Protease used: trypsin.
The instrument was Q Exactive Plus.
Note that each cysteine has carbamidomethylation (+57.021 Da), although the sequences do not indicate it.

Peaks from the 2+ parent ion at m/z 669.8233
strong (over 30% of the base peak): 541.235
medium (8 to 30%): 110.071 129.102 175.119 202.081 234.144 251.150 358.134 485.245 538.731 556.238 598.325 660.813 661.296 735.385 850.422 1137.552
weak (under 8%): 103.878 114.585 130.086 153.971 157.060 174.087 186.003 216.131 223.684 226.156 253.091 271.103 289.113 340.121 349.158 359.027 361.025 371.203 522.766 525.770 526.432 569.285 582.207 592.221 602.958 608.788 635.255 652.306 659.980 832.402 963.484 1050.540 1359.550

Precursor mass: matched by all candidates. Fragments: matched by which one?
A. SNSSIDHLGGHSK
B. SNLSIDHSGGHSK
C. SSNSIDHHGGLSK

A = SNSSIDHLGGHSK. In terms of matched b and y ions, the counts are 13 for A, 6 for B and 8 for C.

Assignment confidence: 99%
Matched peaks:
ion	m/z
b2	202.081
y8	850.422
imm. H	110.071
y2	234.144
y5	485.245
y7	735.385
y1-H2O	129.102
y6	598.325
prec-H2O 2+	660.813
b4-H2O	358.134
y11	1137.552
internal-HL	251.150
y11 2+	569.285
y9	963.484
y10 2+	525.770
y8-H2O	832.402
y10	1050.540
y3	371.203
y1-NH3	130.086
b3-H2O	271.103
a2	174.087
b3	289.113
y2-H2O	216.131
internal-DH	253.091